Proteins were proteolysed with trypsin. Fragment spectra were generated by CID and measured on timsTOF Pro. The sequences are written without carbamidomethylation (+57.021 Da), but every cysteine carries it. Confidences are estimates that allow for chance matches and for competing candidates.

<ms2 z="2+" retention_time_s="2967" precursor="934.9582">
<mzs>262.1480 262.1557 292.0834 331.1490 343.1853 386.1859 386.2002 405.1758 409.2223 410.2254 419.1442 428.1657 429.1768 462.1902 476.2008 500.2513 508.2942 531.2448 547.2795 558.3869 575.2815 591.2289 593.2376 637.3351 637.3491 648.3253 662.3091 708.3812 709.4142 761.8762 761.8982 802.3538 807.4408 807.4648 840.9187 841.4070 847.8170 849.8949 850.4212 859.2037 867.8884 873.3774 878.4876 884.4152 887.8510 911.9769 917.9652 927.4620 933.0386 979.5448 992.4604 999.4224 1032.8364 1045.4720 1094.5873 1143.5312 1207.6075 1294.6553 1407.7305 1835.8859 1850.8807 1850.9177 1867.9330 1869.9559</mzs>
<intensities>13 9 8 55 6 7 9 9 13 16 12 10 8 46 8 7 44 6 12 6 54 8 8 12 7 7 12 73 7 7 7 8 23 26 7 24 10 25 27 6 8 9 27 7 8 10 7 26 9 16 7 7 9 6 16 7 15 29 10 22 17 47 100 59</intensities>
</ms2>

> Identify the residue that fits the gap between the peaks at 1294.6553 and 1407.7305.
For a gap of 113.0752, the match is leucine or isoleucine (L/I), with residue mass 113.0841.

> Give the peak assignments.
- y2, 262.1480
- y3, 409.2223
- y4, 508.2942
- y5, 637.3351
- y6, 708.3812
- y7, 807.4408
- y8, 878.4876
- y9, 979.5448
- y10^2+, 547.2795
- y11, 1207.6075
- y12, 1294.6553
- y13, 1407.7305
- y15^2+, 849.8949
- b3, 331.1490
- b4, 462.1902
- b5, 575.2815
- b6, 662.3091
- y15-NH3^2+, 841.4070
- b8-NH3, 873.3774
- b10-NH3, 1045.4720
- b11-H2O, 1143.5312

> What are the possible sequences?
AVCMISNNTAVAEVFSR (confidence 99%)